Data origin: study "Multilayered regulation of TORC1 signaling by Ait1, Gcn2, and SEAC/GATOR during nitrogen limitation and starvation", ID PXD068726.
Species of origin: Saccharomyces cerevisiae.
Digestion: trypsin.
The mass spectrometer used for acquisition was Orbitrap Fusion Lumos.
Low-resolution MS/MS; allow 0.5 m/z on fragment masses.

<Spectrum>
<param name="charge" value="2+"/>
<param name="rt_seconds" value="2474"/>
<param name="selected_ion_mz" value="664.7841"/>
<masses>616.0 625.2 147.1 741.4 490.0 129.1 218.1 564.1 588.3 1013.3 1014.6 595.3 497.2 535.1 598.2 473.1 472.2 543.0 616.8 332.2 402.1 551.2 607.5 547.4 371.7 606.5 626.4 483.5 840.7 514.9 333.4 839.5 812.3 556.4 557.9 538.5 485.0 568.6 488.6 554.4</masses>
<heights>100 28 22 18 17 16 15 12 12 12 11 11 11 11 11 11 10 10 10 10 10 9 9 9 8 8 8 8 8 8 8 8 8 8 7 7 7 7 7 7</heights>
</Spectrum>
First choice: RGS(ph)DVEDASNAK
P(correct): 99%
Mods: phosphorylation on S3 | Elemental formula: C48H82N17O25P | Explained intensity: 50% | From protein: ATPase histone chaperone YTA7 (YTA7, P40340) | Neutral mass: 1327.554 Da | Order taken from the database: R1-V5, E6-D7, A8-S9
Fragment ions: 147.1 [y1+ +K]; 218.1 [y2+ +A]; 332.2 [y3+ +N]; 595.3 [b5+]; 839.5 [b7+ +ED]; 556.4 [b10++ +ASN]; 472.2 [y5-H2O+]; 588.3 [y6-NH3+]; 497.2 [b5-H3PO4+]; 741.4 [b7-H3PO4+]; 812.3 [b8-H3PO4+]; 543.0 [b11-H3PO4++]; 129.1 [a1+ or y1-H2O+]; 616.0 [precursor-H3PO4++]